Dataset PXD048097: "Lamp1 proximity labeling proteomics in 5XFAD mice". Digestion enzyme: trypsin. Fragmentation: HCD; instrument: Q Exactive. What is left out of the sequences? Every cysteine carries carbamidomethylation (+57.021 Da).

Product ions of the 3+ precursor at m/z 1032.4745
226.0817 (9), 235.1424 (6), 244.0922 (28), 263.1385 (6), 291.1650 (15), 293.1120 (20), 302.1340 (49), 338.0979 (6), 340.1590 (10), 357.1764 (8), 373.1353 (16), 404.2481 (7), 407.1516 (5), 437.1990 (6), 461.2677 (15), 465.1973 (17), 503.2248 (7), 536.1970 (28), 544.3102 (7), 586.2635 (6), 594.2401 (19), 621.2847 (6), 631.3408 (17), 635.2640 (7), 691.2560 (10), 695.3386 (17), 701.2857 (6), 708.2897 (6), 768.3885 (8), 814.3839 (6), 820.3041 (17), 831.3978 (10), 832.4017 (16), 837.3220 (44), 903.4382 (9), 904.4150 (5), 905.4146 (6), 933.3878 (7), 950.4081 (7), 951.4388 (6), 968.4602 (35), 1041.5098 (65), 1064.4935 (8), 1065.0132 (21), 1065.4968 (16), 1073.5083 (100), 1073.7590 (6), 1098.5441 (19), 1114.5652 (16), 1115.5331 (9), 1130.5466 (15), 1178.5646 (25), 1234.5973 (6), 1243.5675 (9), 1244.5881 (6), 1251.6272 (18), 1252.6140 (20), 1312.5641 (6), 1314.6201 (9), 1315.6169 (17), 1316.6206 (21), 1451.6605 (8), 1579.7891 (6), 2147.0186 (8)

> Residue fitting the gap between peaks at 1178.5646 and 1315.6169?
A residue mass of 137.0589, that of histidine (H), matches the observed gap of 137.0523.

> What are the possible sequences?
SDVYENEIPGGQYTNLHFQAHSM(+15.99)GLGSK
Probability correct: 0.99

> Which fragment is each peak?
y(3) at 291.17, y(4) at 404.25, y(5) at 461.27, y(7) at 695.34, y(8) at 832.40, y(9) at 903.44, y(11) at 1178.56, y(12) at 1315.62, y(20)^2 at 1073.51, b(3) at 302.13, b(4) at 465.20, b(5) at 594.24, b(6) at 708.29, b(7) at 837.32, b(8) at 950.41, y(6)-CH4SO at 544.31, y(7)-CH4SO at 631.34, y(8)-H2O at 814.38, y(11)-CH4SO at 1114.57, y(12)-CH4SO at 1251.63, y(15)-CH4SO at 1579.79, y(20)-CH4SO^2 at 1041.51, y(20)-H2O^2 at 1064.49, y(20)-NH3^2 at 1065.01, b(6)-NH3 at 691.26, b(7)-NH3 at 820.30, b(8)-NH3 at 933.39, a(4) at 437.20, int EN-H2O at 226.08, int VY-CO at 235.14, int EN at 244.09, int VY at 263.14, int YE at 293.11, int PGGQ at 340.16, int NEI at 357.18, int ENE at 373.14, int PGGQY at 503.22, int YENE at 536.20, y(12) iso1 at 1316.62

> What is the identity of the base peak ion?
At m/z 1073.5083 the ion is y(20)^2, which denotes the last 20 residues (PGGQYTNLHFQAHSMGLGSK), charge 2+.

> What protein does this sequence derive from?
Pyruvate carboxylase, mitochondrial (Pc, Q05920), residues 859 to 886 (shared; other genes: 1).